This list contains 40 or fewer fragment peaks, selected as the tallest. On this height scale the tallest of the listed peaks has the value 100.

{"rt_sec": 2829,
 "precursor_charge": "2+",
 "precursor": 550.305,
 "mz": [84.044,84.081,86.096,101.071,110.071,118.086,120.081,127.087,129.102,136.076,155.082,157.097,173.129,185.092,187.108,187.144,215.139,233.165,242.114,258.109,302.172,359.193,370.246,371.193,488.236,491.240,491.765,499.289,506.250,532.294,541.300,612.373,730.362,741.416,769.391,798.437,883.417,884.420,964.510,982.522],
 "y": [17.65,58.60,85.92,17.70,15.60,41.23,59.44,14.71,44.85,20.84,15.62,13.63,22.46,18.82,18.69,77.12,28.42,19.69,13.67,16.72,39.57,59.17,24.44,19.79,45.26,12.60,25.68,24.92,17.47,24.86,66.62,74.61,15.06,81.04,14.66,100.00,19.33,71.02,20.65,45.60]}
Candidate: KLQEIEGPSV
Assignment confidence: 0.99
Other contenders: n/a
Formula: C48H82N12O17
Share of listed intensity explained: 69%
Backbone bonds with an ion: 6 of 9
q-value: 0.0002
Stretches of unproven order: K1-Q3, P8-S9
Interpreted peaks:
| m/z | ion |
|---|---|
| 118.086 | y1+ |
| 302.172 | y3+ |
| 359.193 | y4+ |
| 488.236 | y5+ |
| 730.362 | y7+ |
| 370.246 | b3+ |
| 499.289 | b4+ |
| 612.373 | b5+ |
| 741.416 | b6+ |
| 798.437 | b7+ |
| 982.522 | b9+ |
| 491.765 | b9++ |
| 187.108 | y2-H2O+ |
| 964.510 | b9-H2O+ |
| 541.300 | precursor-H2O++ |
| 127.087 | int. GP-CO |
| 155.082 | int. GP |
| 157.097 | int. PS-CO |
| 185.092 | int. PS |
| 242.114 | int. GPS |
| 258.109 | int. QE |
| 371.193 | int. LQE |
| 84.044 | imm E-H2O |
| 84.081 | imm K-NH3 |
| 86.096 | imm L/I |
| 101.071 | imm Q |

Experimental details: Species: Homo sapiens. The study characterises the HLA class I immunopeptidome of an Ewing sarcoma cell line expressing HLA-A*02:01 to find presented epitopes of the tumour-associated antigen LOXHD1. Cells were analysed before and after interferon gamma exposure, and the eluted peptides were fractionated into pools before LC-MS. Sample details: run type: fraction series; strain: SK-N-MC expressing HLA-A*02:01; material: cells; health: Ewing sarcoma; treatment: interferon gamma; dose: 100 IU/mL; time: 24 h; extract: HLA class I peptides (bb7.2 immunoprecipitation); fraction: 5. The peptides were analyzed without enzymatic digestion. Tandem mass spectra were obtained on Orbitrap Fusion by means of HCD fragmentation.